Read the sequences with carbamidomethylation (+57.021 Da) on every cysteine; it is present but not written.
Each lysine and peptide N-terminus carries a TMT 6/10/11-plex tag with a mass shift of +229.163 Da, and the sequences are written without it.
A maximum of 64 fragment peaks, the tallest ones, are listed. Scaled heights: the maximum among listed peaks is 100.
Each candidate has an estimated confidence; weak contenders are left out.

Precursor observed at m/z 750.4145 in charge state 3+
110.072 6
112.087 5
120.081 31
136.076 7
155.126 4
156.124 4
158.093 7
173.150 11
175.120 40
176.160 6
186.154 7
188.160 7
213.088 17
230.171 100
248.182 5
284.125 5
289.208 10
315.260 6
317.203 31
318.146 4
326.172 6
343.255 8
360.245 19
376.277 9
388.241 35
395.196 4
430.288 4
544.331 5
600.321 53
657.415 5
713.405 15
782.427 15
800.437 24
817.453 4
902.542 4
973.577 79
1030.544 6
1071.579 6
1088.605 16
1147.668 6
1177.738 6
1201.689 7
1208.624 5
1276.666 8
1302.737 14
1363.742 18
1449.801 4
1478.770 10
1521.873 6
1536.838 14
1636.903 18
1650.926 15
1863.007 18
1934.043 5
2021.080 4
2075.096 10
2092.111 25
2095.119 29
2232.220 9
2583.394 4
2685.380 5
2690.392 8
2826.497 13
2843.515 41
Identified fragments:
175.120 y1 +R
902.542 y5
973.577 y6 +A
1088.605 y7 +D
1201.689 y8 +I
1302.737 y9 +T
1449.801 y10 +F
1536.838 y11 +S
317.203 b1 +S
388.241 b2 +A
600.321 b4 +PD
713.405 b5 +I
800.437 b6 +S
1276.666 b10
158.093 y1-NH3
1071.579 y7-NH3
782.427 b6-H2O
1030.544 b8-H2O
289.208 a1
360.245 a2
213.088 internal PD
284.125 internal APD
326.172 internal PDI
112.087 R-NH3 immonium
120.081 F immonium
230.171 whole tag
Suggested sequence: SAPDISFTIDANKQQR
Confidence in the match: 0.99
PTMs: only the fixed ones
Calculated monoisotopic mass: 2248.2217 Da
Mass error: -0.0 ppm
Explained intensity: 61%
Backbone bonds with an ion: 11 of 15
From protein: Dystrobrevin alpha (DTNA, Q9Y4J8)
Species: Homo sapiens
Order not shown by the fragments: P3-D4, N12-Q15

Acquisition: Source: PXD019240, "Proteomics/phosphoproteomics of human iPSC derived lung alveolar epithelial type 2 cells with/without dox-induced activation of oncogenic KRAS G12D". The origin of the sample is Homo sapiens. The sample: strain: iPSC line with NKX2-1 GFP and SFTPC tdTomato reporters; material: iPSC-derived alveolar epithelial type 2 cells; genotype: doxycycline-inducible KRAS G12D in AAVS1; extract: whole proteome; tmt mix: doxycycline vs vehicle. Digest: trypsin. Spectra were acquired on Q Exactive HF-X. Processing: isotope clusters collapsed and converted to charge 1; other peaks left as measured.